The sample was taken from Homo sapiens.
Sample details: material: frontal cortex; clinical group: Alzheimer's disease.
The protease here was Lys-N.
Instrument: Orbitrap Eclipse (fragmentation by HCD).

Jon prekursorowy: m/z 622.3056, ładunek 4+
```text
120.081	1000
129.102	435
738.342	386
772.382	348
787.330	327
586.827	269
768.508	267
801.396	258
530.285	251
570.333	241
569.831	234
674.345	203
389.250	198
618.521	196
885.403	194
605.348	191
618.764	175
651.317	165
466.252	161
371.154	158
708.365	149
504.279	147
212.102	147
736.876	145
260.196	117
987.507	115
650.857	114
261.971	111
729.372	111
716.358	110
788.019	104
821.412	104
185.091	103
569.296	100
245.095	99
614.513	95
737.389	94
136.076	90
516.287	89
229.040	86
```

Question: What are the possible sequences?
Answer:
- KC(+57.02)SVIRDSLLQDGEFSM(+15.99)DLRT - 99%

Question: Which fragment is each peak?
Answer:
- y3+, 389.250
- y4+, 504.279
- y5+, 651.317
- y6+, 738.342
- y7+, 885.403
- b9++, 530.285
- b10++, 586.827
- b11++, 650.857
- b12++, 708.365
- b13++, 736.876
- b14++, 801.396
- y6-CH4SO+, 674.345
- y7-CH4SO+, 821.412
- imm F, 120.081

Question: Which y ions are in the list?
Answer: y3, y4, y5, y6 and y7.

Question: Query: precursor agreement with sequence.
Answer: The m/z should be 622.3058 in theory, so the error is -0.3 ppm.

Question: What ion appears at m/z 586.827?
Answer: m/z 586.827 = b10++; the first 10 residues (KCSVIRDSLL), charge 2+.

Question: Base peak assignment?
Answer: The m/z 120.081 peak is imm F, meaning the immonium ion of phenylalanine.